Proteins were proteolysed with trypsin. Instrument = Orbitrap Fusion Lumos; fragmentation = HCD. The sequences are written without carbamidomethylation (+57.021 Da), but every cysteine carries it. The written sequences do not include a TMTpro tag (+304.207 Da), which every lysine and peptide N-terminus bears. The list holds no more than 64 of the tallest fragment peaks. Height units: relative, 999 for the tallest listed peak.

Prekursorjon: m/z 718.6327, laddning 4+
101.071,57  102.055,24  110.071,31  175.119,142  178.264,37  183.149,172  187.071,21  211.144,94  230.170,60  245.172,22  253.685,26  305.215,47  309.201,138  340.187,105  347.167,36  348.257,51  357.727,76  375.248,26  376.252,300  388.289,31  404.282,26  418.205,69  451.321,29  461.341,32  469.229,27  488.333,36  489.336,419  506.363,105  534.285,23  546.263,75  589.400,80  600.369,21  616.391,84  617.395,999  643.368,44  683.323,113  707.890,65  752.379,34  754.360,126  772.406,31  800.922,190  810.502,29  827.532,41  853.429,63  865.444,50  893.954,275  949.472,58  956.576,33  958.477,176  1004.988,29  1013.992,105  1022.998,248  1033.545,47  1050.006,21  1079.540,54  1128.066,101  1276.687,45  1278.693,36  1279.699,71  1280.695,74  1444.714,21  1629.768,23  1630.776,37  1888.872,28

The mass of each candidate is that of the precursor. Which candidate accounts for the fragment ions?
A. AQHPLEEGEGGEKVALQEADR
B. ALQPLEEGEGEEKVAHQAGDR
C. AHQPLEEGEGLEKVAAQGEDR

Final answer: B, ALQPLEEGEGEEKVAHQAGDR.

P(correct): 99%
What each peak is:
- 101.071: imm Q
- 102.055: imm E
- 110.071: imm H
- 175.119: y1
- 183.149: internal PL-CO
- 187.071: internal EG
- 211.144: internal PL
- 305.215: intact tag
- 340.187: internal PLE
- 347.167: y3
- 348.257: a1
- 376.252: b1
- 418.205: y4
- 461.341: a2
- 469.229: internal PLEE
- 489.336: b2
- 534.285: y12+++
- 546.263: y5
- 589.400: a3
- 600.369: b3-NH3
- 617.395: b3
- 643.368: y9++
- 683.323: y6
- 707.890: y10++
- 752.379: y18+++
- 754.360: y7
- 772.406: y11++
- 800.922: y12++
- 810.502: b5-NH3
- 827.532: b5
- 853.429: y8
- 865.444: y13++
- 893.954: y14++
- 949.472: y15-H2O++
- 956.576: b6
- 958.477: y15++
- 1013.992: y16-H2O++
- 1022.998: y16++
- 1079.540: y17++
- 1128.066: y18++